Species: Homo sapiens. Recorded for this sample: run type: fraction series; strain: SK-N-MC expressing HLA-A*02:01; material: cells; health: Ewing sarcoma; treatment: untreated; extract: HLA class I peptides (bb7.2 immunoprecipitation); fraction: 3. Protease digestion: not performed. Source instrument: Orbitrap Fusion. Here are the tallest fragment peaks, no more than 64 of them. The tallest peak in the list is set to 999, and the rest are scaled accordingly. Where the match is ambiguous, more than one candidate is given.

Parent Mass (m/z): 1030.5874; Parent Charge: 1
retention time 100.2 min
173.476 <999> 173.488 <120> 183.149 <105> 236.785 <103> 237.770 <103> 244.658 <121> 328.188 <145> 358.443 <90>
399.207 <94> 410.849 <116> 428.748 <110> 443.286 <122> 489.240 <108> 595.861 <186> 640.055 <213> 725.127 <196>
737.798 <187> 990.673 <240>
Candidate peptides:
1. VLDIM[Oxidation]PLTL (90%)
PTMs: oxidation on M5; Chemical formula: C47H83N9O14S; Precursor mass error: +2.0 ppm; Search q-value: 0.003; Species: Homo sapiens; Order not fixed by the main ion series: V1-D3, I4-M5, P6-L9
Peak annotations:
173.476 <999> [?] 173.488 <120> [?] 183.149 <105> [?] 236.785 <103> [?] 237.770 <103> [?] 244.658 <121> [?] 328.188 <145> [b3] 358.443 <90> [?]
399.207 <94> [?] 410.849 <116> [?] 428.748 <110> [?] 443.286 <122> [y4] 489.240 <108> [?] 595.861 <186> [?] 640.055 <213> [?] 725.127 <196> [?]
737.798 <187> [?] 990.673 <240> [?]